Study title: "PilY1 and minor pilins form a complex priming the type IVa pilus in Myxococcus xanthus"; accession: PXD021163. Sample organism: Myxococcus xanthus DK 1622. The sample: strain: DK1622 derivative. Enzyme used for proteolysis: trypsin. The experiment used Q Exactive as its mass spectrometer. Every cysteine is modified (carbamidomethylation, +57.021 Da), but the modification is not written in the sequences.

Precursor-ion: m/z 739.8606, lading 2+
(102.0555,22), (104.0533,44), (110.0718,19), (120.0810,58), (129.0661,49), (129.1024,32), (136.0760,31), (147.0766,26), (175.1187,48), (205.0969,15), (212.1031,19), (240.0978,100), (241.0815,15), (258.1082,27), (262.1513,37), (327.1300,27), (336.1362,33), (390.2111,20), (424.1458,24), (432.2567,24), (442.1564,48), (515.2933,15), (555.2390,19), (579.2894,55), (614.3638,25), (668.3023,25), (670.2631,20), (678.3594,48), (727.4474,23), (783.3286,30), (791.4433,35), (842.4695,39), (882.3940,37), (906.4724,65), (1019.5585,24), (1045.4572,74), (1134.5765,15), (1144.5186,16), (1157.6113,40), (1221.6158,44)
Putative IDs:
* EQSDLDLVM[Oxidation]AVSR: very high, 99%
Chemical formula: C60H103N17O24S
Precursor error: -1.1 ppm
Protein match: Polyribonucleotide nucleotidyltransferase (pnp, Q1DAM1)
Organism: Myxococcus xanthus
Residues the ladder does not order: E1-Q2, A10-V11
Matched peaks: 240.10 -> b2-H2O, 906.47 -> y8, 579.29 -> y5, 442.16 -> b4-H2O, 175.12 -> y1, 678.36 -> y6, 104.05 -> immonium M, 1221.62 -> y11, 1157.61 -> y11-CH4SO, 842.47 -> y8-CH4SO, 262.15 -> y2, 791.44 -> y7, 258.11 -> b2, 327.13 -> b3-H2O, 614.36 -> y6-CH4SO, 1019.56 -> y9, 432.26 -> y4, 727.45 -> y7-CH4SO, 102.06 -> a1, 670.26 -> b6-H2O, 555.24 -> b5-H2O, 515.29 -> y5-CH4SO, 1134.58 -> y10, 241.08 -> b2-NH3